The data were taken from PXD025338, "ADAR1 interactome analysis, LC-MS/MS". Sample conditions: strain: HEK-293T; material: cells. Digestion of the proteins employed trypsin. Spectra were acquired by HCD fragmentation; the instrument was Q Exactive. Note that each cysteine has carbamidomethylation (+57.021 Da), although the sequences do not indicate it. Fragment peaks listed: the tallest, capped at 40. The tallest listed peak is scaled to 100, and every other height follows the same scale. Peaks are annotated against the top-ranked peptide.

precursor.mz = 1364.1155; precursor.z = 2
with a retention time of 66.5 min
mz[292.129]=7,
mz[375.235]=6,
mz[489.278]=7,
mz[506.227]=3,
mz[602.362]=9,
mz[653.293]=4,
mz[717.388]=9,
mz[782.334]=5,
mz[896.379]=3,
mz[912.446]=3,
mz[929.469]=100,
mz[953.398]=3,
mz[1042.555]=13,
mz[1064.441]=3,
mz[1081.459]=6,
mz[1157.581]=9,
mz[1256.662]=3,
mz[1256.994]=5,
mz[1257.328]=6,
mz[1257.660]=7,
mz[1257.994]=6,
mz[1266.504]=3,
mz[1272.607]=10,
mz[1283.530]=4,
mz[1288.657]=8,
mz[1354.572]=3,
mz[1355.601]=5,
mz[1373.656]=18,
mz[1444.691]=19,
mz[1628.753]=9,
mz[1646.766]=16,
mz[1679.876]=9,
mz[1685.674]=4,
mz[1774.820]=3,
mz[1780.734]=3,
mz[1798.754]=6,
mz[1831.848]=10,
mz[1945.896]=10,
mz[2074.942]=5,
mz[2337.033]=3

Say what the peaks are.
m/z 375.235: y3 +SIR
m/z 489.278: y4 +N
m/z 602.362: y5 +L
m/z 717.388: y6 +D
m/z 929.469: y8 +PD
m/z 1042.555: y9 +I
m/z 1157.581: y10 +D
m/z 1272.607: y11 +D
m/z 1373.656: y12 +T
m/z 1444.691: y13 +A
m/z 1646.766: y14 +W(ox)
m/z 1774.820: y15 +Q
m/z 1831.848: y16 +G
m/z 1945.896: y17 +N
m/z 2074.942: y18 +E
m/z 2337.033: y20 +DF
m/z 292.129: b3 +AGY
m/z 506.227: b5 +VD
m/z 653.293: b6 +F
m/z 782.334: b7 +E
m/z 896.379: b8 +N
m/z 953.398: b9 +G
m/z 1081.459: b10 +Q
m/z 1283.530: b11 +W(ox)
m/z 1354.572: b12 +A
m/z 1685.674: b15 +TDD
m/z 1798.754: b16 +I
m/z 912.446: y8-NH3
m/z 1628.753: y14-H2O
m/z 1064.441: b10-NH3
m/z 1266.504: b11-NH3
m/z 1780.734: b16-H2O
m/z 1355.601: prec-NH3 2+

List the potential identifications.
AGYVDFENGQW(ox)ATDDIPDDLNSIR
Reliability: 90%

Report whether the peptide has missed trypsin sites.
Missed cleavages: none.

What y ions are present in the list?
y3, y4, y5, y6, y8, y9, y10, y11, y12, y13, y14, y15, y16, y17, y18 and y20.

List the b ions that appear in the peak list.
b3, b5, b6, b7, b8, b9, b10, b11, b12, b15 and b16.